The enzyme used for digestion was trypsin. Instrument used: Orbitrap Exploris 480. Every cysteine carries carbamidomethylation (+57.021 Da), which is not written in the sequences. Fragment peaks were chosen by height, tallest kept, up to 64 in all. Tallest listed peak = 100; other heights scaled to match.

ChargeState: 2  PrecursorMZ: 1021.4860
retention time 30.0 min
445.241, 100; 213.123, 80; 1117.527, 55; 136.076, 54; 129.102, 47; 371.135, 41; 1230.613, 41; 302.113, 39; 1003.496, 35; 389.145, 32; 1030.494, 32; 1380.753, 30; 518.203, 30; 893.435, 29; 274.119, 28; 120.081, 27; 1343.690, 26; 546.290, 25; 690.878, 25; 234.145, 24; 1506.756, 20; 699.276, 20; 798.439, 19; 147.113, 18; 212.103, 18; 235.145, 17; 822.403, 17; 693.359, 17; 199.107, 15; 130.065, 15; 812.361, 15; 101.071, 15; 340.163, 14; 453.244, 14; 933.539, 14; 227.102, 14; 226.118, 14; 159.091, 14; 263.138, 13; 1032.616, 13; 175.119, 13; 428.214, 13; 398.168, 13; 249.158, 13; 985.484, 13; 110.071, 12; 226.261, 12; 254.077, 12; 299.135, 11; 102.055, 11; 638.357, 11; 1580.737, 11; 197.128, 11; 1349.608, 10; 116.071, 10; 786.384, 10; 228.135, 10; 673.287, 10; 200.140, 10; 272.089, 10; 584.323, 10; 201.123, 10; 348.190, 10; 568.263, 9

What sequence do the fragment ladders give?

Precursor record: m/z 1021.4860 | charge 2+ | neutral mass 2040.957 Da.

y ions read from the C-terminal end; the starting point is water plus a proton (19.018):
y1 147.113: +128.095 = K
y2 234.145: +87.032 = S
y3 348.190: +114.045 = N
y4 445.241: +97.051 = P
y5 546.290: +101.049 = T
y6 693.359: +147.069 = F
y7 822.403: +129.044 = E
y8 893.435: +71.032 = A
y9 1030.494: +137.059 = H
y10 1117.527: +87.033 = S
y11 1230.613: +113.086 = L/I
y12 1343.690: +113.077 = L/I
y13 1506.756: +163.066 = Y
Taking the last y ion from MH+ leaves 535.21 = an unread stretch

b series, read from the N-terminus, beginning at a proton (1.007):
b2 302.113: +301.106 = a gap that fits D + W (order open)
b3 389.145: +87.032 = S
b5 699.276: +310.131 = a gap that fits F + Y (order open)
b6 812.361: +113.085 = L/I
b? 1349.608: +537.247 = an unread stretch

Given the precursor mass, the b ion at 389.145 and the y ion at 1506.756 break bonds that are 147.07 apart: F

Result: (301.106 Da)SFYLLSHAEFTPNSK, incomplete where a mass is shown. Read L as L or I.

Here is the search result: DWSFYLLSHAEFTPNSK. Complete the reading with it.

- DW: calculated 301.106, observed 301.106
Whole peptide: calculated 2040.958 Da, measured 2040.957.

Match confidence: confident
Annotation: y4 at 445.241; y10 at 1117.527; imm(Y) at 136.076; y1-H2O at 129.102; b3-H2O at 371.135; y11 at 1230.613; b2 at 302.113; b3 at 389.145; y9 at 1030.494; b4-H2O at 518.203; y8 at 893.435; a2 at 274.119; imm(F) at 120.081; y12 at 1343.690; y5 at 546.290; y2 at 234.145; y13 at 1506.756; b5 at 699.276; y1 at 147.113; int PN at 212.103; y7 at 822.403; y6 at 693.359; int TP at 199.107; b6 at 812.361; imm(W) at 159.091; y4-NH3 at 428.214; int SFY at 398.168; imm(H) at 110.071; int PNS at 299.135; imm(E) at 102.055; b11 at 1349.608; int LS at 201.123; y3 at 348.190